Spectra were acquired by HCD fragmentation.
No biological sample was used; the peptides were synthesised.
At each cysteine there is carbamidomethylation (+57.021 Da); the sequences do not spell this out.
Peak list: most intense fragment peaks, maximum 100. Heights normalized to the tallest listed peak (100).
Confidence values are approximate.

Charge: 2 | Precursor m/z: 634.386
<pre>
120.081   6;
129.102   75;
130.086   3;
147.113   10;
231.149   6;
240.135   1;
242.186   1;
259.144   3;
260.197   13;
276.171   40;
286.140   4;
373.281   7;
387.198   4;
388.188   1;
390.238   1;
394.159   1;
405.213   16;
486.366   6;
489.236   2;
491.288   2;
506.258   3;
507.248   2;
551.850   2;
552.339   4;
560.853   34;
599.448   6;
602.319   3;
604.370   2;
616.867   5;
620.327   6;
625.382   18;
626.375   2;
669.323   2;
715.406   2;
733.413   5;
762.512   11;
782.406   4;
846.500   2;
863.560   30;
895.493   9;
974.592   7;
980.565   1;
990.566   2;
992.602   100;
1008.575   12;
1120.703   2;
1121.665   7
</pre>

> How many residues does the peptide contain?
The peptide has 10 residues.

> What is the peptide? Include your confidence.
FKETYLLILK
Match confidence: 99%
Next best: nothing close

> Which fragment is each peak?
  147.11 y1
  260.20 y2
  373.28 y3
  486.37 y4
  599.45 y5
  762.51 y6
  863.56 y7
  992.60 y8
  1120.70 y9
  560.85 y9++
  276.17 b2
  405.21 b3
  506.26 b4
  669.32 b5
  782.41 b6
  895.49 b7
  1008.58 b8
  1121.67 b9
  129.10 y1-H2O
  130.09 y1-NH3
  242.19 y2-H2O
  974.59 y8-H2O
  551.85 y9-H2O++
  259.14 b2-NH3
  387.20 b3-H2O
  388.19 b3-NH3
  489.24 b4-NH3
  990.57 b8-H2O
  625.38 precursor-H2O++
  390.24 internal YLL
  394.16 internal ETY
  491.29 internal TYLL
  507.25 internal ETYL
  120.08 imm(F)

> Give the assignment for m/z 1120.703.
m/z 1120.703 is labelled y9, which refers to the last 9 residues (KETYLLILK), charge 1+.

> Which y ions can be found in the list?
y1, y2, y3, y4, y5, y6, y7, y8 and y9.